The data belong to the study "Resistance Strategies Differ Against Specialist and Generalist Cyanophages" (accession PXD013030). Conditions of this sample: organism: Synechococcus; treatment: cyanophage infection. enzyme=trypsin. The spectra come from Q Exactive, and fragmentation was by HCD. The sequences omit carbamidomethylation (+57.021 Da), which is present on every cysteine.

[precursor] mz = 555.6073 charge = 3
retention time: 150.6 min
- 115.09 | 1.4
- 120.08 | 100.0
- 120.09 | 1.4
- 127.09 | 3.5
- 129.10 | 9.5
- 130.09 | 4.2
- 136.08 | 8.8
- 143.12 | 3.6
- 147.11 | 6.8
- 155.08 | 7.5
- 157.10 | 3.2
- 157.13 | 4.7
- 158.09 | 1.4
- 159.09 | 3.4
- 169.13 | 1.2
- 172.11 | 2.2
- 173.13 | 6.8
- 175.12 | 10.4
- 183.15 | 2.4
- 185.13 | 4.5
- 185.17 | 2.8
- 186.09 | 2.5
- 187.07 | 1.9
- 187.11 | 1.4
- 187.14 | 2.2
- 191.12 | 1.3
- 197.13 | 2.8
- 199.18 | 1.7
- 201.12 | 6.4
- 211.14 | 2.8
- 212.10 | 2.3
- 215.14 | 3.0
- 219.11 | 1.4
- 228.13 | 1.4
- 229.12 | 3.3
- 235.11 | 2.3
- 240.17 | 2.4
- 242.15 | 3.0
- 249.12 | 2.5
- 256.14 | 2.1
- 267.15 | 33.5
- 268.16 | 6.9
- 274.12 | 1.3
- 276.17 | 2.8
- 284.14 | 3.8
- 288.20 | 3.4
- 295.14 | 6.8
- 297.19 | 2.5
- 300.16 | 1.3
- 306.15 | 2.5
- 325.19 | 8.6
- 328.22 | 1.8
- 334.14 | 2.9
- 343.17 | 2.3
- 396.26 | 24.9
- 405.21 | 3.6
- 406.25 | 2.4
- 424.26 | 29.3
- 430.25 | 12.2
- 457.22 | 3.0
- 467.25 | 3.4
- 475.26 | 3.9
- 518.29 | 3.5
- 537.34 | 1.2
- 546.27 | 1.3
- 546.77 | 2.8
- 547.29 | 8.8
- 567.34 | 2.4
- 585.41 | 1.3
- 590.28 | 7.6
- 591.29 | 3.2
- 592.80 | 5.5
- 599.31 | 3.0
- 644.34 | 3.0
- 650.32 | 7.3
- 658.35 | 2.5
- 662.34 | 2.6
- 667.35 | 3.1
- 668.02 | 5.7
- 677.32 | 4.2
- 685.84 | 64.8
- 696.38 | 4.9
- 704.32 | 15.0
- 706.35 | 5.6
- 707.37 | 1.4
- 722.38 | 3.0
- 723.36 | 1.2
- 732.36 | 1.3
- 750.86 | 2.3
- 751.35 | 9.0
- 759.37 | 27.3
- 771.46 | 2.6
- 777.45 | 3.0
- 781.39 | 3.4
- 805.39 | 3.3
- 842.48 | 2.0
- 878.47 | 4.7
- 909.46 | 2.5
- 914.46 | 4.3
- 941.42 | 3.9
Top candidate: FFADRNPLNCPWK, secure
Modified residues: only the fixed ones
Chemical formula: C77H109N21O19S
Mass error: +4.3 ppm
Matched intensity: 57%
Bonds covered: 9 of 12
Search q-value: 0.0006
Order taken from the database: R5-N6, P7-L8, P11-W12
Peak labels: {"120.08": "Imm-F", "685.84": "y11^2", "267.15": "a2", "759.37": "y12^2", "704.32": "y5", "430.25": "y3", "129.10": "y1-H2O", "751.35": "b6", "325.19": "int NPL", "590.28": "y4", "650.32": "y10^2", "295.14": "b2", "147.11": "y1", "592.80": "y9^2", "914.46": "y7", "677.32": "y11-NH3^2", "130.09": "y1-NH3", "284.14": "int PW", "159.09": "Imm-W", "457.22": "int ADRN", "334.14": "int FAD", "211.14": "int PL", "183.15": "int PL-CO", "212.10": "int NP", "750.86": "y12-NH3^2", "256.14": "int PW-CO", "187.07": "int AD", "228.13": "int LN", "219.11": "int FA", "191.12": "int FA-CO", "723.36": "a6"}